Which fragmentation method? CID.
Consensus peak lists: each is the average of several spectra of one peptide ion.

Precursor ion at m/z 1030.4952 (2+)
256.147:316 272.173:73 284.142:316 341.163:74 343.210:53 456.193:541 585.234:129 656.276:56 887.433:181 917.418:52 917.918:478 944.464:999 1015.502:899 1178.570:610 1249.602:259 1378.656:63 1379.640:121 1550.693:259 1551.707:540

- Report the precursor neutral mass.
  2058.976 Da [(m/z − 1.00728) × 2].

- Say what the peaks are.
  272.173 y2
343.210 y3
887.433 y10
944.464 y11
1015.502 y12
1178.570 y13
1249.602 y14
1378.656 y15
1550.693 y17
917.418 y19²⁺
256.147 internal PW-CO
284.142 internal PW
341.163 internal PWG
456.193 internal PWGD
585.234 internal PWGDE
656.276 internal PWGDEA

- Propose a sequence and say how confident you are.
  #1 ILPWGDEAYAGGGSSAANAPR (almost certain, 99%)

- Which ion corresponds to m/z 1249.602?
  The peak at m/z 1249.602 is the ion y14, which here means the last 14 residues (AYAGGGSSAANAPR), charge 1+.